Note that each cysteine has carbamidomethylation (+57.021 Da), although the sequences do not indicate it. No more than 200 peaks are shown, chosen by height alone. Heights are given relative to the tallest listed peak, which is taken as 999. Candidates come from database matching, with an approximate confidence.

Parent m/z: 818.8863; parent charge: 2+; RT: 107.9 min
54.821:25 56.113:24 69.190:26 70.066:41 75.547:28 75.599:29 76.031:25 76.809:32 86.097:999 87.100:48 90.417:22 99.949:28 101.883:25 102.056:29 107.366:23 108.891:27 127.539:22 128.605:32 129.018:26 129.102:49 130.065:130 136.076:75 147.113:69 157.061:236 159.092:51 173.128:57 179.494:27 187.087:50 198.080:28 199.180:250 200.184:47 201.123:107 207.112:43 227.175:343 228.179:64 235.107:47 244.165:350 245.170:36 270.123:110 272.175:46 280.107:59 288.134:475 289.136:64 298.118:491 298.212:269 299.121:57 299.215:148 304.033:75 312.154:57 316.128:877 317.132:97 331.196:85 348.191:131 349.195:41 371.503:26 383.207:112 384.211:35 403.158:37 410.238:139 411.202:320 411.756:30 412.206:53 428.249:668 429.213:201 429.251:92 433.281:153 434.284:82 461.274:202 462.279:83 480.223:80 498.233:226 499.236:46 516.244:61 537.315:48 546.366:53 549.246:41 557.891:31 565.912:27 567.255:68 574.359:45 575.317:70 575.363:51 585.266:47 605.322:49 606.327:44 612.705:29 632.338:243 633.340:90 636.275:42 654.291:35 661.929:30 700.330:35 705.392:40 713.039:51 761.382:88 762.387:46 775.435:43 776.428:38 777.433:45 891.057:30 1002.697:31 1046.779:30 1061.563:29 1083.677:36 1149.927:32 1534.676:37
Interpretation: EWLSSSWEGFPSPK
Reliability: 0.99
Elemental formula: C77H105N17O23; Calculated monoisotopic mass: 1635.7569 Da; Mass error: +0.7 ppm; Bond coverage: 10 of 13; Organism: Cryptococcus neoformans
Assigned peaks: {"147.113": "y1", "244.165": "y2", "331.196": "y3", "428.249": "y4", "575.317": "y5", "632.338": "y6", "761.382": "y7", "316.128": "b2", "429.213": "b3", "516.244": "b4", "129.102": "y1-H2O", "410.238": "y4-H2O", "298.118": "b2-H2O", "411.202": "b3-H2O", "498.233": "b4-H2O", "585.266": "b5-H2O", "102.056": "a1", "288.134": "a2", "173.128": "internal-LS-CO", "201.123": "internal-LS", "403.158": "internal-SWE", "70.066": "P immonium", "86.097": "L/I immonium", "159.092": "W immonium", "87.100": "L/I immonium M+1", "245.170": "y2 M+1", "289.136": "a2 M+1", "299.121": "b2-H2O M+1", "317.132": "b2 M+1", "412.206": "b3-H2O M+1", "429.251": "y4 M+1", "499.236": "b4-H2O M+1", "633.340": "y6 M+1", "762.387": "y7 M+1"}
Apparently also in the isolation window: LLAYLGDLAVNGSSIK (2+, m/z 817.46): b2 227.175, b3 298.212, b4 461.274, b5 574.359, y6 605.322

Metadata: The analysed material came from Cryptococcus neoformans VNI. Experimental condition: strain: clinical isolate 2807 (VNI); material: cytoplasmic protein extract of yeast cells; medium: minimal medium. Proteolytic enzyme: trypsin. Tandem mass spectra were obtained on Q Exactive HF.